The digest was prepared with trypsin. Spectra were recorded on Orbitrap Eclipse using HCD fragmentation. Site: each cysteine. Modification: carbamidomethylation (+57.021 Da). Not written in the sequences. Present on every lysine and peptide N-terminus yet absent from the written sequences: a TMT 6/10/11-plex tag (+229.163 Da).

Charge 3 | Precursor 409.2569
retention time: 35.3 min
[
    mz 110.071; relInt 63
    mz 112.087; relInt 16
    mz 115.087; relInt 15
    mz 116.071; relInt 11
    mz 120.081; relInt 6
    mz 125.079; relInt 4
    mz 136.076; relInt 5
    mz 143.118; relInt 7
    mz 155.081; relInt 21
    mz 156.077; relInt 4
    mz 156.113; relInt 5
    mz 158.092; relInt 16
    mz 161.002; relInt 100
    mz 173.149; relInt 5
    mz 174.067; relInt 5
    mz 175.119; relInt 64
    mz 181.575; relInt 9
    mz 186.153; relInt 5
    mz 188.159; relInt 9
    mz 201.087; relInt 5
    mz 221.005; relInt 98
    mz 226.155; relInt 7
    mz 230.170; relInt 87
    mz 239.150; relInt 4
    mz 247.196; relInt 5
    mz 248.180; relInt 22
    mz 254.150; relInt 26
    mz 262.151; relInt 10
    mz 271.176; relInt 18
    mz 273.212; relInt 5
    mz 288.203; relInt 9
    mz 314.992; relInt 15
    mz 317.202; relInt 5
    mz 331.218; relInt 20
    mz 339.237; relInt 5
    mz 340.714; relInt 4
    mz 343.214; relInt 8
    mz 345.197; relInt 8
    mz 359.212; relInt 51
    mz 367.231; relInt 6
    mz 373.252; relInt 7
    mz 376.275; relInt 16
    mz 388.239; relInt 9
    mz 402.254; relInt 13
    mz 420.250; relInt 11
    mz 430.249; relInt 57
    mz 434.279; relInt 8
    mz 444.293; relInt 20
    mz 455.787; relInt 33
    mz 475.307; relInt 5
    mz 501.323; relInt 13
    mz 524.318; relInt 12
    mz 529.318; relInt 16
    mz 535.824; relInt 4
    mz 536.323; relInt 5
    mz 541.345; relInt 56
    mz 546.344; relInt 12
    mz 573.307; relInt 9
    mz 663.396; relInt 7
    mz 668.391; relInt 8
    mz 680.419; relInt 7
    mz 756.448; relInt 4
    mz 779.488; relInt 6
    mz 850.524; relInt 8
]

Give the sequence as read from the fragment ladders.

Since the precursor at m/z 409.2569 has charge 3+, its neutral mass is 1224.749 Da.

From a start of water plus a proton (19.018), the y ions read from the C-terminal end:
y1 175.119: +156.101 = R
y2 288.203: +113.084 = L/I
y? 444.293: +156.090 = perhaps R, or G + V (order unknown)
y? 541.345: +97.052 = P
From the last y ion to the intact peptide (MH+): 684.41 = a gap (residues unknown)

b ions read from the N-terminal end; the starting point is a proton (1.007):
b1 359.212: +358.205 = E with the terminal +229.16
b2 430.249: +71.037 = A
b3 529.318: +99.069 = V

Between the cleavages of b 529.318 and y 541.345, by the precursor mass: 156.10 = R

Together the steps give EAVRP<156.090>LR, with each open stretch written as its mass. Each L may be isoleucine.

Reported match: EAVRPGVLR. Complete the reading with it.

156.090: GV, 156.090 by calculation
The whole peptide comes to 1224.751 Da, against 1224.749 measured.

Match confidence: very high, 99%
Peak assignments: 175.119 [y1], 288.203 [y2], 444.293 [y4], 541.345 [y5], 271.176 [y5^2], 434.279 [y8^2], 359.212 [b1], 430.249 [b2], 529.318 [b3], 343.214 [b4^2], 420.250 [b6^2], 158.092 [y1-17], 524.318 [y5-17], 680.419 [y6-17], 340.714 [y6-17^2], 779.488 [y7-17], 850.524 [y8-17], 668.391 [b4-17], 331.218 [a1], 402.254 [a2], 501.323 [a3], 254.150 [internal PGV], 367.231 [internal PGVL], 112.087 [imm R-17], 230.170 [whole tag]